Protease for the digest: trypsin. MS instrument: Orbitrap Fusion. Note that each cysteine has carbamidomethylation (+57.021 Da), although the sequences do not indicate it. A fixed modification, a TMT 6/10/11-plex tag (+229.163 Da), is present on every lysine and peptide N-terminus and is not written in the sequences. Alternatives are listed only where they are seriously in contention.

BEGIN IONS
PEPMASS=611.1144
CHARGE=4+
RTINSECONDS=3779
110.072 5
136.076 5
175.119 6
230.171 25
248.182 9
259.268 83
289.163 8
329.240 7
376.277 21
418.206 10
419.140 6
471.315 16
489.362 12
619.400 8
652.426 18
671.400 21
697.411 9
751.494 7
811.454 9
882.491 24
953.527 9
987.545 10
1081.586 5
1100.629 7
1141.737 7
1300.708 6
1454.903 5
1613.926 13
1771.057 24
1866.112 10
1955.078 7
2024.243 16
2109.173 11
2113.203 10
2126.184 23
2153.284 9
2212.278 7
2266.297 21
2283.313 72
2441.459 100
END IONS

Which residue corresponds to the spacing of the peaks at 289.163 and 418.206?
Observed difference: 129.043. Matching residue: glutamate (E). Residue mass: 129.043.

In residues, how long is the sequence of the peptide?
Its length is 15 residues.

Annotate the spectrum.
175.119 -> y1, 230.171 -> cleaved tag, 289.163 -> y2, 329.240 -> b1, 418.206 -> y3, 671.400 -> b4, 987.545 -> y6, 1100.629 -> y7, 1141.737 -> b6, 1300.708 -> y9, 1454.903 -> b9, 1771.057 -> y11, 2024.243 -> b12, 2113.203 -> y14, 2153.284 -> b13

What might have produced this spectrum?
#1 VINDLKAELPKDENR (99%)
Likely also present: LQPENAAQVYLK/3 at m/z 611.36, with 376.277 -> y1, 471.315 -> b2, 489.362 -> y2, 652.426 -> y3, 697.411 -> b4, 751.494 -> y4, 811.454 -> b5, 882.491 -> b6, 953.527 -> b7, 1081.586 -> b8